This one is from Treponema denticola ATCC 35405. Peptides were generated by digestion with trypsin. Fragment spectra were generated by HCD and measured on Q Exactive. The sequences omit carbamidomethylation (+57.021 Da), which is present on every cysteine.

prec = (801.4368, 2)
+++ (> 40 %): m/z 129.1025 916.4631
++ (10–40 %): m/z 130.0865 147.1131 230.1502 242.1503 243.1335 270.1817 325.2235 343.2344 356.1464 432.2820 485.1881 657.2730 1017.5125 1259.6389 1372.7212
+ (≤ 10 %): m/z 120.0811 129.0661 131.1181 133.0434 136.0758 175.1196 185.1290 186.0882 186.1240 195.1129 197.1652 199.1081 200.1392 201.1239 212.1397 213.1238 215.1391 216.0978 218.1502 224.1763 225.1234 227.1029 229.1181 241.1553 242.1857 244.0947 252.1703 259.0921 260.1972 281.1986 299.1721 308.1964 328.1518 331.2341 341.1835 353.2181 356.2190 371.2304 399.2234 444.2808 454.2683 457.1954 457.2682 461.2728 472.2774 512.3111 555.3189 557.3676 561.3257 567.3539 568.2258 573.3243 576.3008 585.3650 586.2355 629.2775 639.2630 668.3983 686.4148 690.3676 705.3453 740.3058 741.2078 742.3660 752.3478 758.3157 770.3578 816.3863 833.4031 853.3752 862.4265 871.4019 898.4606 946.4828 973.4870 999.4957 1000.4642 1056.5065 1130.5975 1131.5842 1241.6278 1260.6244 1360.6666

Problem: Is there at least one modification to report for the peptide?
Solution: No, none.

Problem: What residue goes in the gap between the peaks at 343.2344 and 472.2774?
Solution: The peaks are 129.0430 apart, matching glutamate (E) with residue mass 129.0426.

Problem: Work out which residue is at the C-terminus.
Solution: K = lysine.

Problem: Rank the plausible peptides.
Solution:
- TKIELTPEEETALK | 99%

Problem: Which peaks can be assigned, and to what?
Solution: 129.1025 y1-H2O; 916.4631 y8; 230.1502 b2; 343.2344 b3; 1017.5125 y9; 147.1131 y1; 485.1881 internal-PEEE; 243.1335 internal-IE; 356.1464 internal-PEE; 432.2820 y4; 1372.7212 y12; 1259.6389 y11; 325.2235 b3-H2O; 130.0865 y1-NH3; 657.2730 internal-PEEETA; 212.1397 b2-H2O; 227.1029 internal-PE; 1130.5975 y10; 215.1391 internal-LT; 472.2774 b4; 586.2355 internal-PEEET; 690.3676 y6; 561.3257 y5; 260.1972 y2; 331.2341 y3; 185.1290 internal-AL; 225.1234 internal-IE-H2O; 1241.6278 y11-H2O; 454.2683 b4-H2O; 585.3650 b5; 686.4148 b6; 371.2304 internal-KIE; 557.3676 a5; 668.3983 b6-H2O; 199.1081 internal-TP; 999.4957 y9-H2O; 213.1238 b2-NH3; 457.1954 internal-TPEE; 898.4606 y8-H2O; 242.1857 y2-H2O; 356.2190 internal-IEL; 567.3539 b5-H2O; 457.2682 internal-IELT; 353.2181 internal-KIE-H2O; 328.1518 internal-TPE; 259.0921 internal-EE; 444.2808 a4

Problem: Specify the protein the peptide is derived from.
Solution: Uncharacterized protein (TDE_0160, Q73RD0), residues 5 to 18.

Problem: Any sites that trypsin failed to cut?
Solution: Yes: after K2 (1 in all).